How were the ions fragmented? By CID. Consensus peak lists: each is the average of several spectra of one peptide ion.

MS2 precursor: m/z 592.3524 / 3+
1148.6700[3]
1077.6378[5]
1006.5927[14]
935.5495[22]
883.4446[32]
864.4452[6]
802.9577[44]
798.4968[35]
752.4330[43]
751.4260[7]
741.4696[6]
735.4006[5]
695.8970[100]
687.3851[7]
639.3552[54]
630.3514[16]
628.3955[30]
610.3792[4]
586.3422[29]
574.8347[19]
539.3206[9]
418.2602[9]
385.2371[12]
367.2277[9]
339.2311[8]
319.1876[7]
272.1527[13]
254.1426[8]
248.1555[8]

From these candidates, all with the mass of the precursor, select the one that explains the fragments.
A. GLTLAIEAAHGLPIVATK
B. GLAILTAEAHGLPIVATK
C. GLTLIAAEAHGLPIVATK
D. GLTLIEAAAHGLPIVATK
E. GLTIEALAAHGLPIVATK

D. How many b and y ions match? 15 for A, 9 for B, 14 for C, 18 for D and 15 for E.

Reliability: secure, 99%
Fragment matches: 248.1555 -> y2, 319.1876 -> y3, 418.2602 -> y4, 628.3955 -> y6, 741.4696 -> y7, 798.4968 -> y8, 935.5495 -> y9, 1006.5927 -> y10, 1077.6378 -> y11, 539.3206 -> y11(2+), 1148.6700 -> y12, 574.8347 -> y12(2+), 639.3552 -> y13(2+), 695.8970 -> y14(2+), 752.4330 -> y15(2+), 802.9577 -> y16(2+), 272.1527 -> b3, 385.2371 -> b4, 610.3792 -> y6-H2O, 630.3514 -> y13-H2O(2+), 687.3851 -> y14-NH3(2+), 254.1426 -> b3-H2O, 367.2277 -> b4-H2O, 751.4260 -> b8-H2O, 586.3422 -> precursor-H2O(3+)